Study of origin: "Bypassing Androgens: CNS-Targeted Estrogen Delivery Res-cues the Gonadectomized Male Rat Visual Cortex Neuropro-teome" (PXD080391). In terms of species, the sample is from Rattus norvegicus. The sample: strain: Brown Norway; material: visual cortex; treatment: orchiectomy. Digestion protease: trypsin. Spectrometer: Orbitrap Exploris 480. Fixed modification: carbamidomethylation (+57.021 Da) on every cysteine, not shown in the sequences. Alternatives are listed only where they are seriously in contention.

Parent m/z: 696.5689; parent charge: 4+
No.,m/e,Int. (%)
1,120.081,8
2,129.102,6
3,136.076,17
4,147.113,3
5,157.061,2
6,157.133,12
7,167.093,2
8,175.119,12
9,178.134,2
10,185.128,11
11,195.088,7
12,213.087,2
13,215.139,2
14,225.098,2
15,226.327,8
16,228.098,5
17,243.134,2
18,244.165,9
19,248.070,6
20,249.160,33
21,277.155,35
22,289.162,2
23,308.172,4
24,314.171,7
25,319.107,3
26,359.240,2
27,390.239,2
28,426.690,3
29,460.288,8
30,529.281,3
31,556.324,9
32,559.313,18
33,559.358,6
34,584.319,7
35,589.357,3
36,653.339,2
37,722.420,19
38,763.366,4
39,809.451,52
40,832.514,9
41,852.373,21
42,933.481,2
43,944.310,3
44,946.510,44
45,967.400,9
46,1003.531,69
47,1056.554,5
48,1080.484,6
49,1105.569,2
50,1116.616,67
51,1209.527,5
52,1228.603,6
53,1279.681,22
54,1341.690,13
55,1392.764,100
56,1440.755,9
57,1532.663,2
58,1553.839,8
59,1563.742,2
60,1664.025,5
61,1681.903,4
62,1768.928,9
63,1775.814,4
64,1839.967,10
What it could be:
1. VSVCAETFNPDEEEDNDPRVVHPK, 0.90
Chemical formula: C117H179N33O44S | Theoretical neutral mass: 2782.2504 Da | Precursor error: -1.4 ppm | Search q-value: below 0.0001 | Species: Rattus norvegicus
Fragment assignments: 147.113: y1 +K; 244.165: y2 +P; 832.514: y7; 1563.742: y13; 1775.814: y15 +PD; 129.102: y1-H2O; 120.081: Imm-F
Likely co-fragmented peptide: LYLGHSYVTAIR/2 at m/z 696.89, with 175.119: y1; 277.155: b2; 359.240: y3; 390.239: b3; 460.288: y4; 559.358: y5; 584.319: b5; 722.420: y6; 809.451: y7; 933.481: b8; 946.510: y8; 1003.531: y9; 1105.569: b10; 1116.616: y10; 1279.681: y11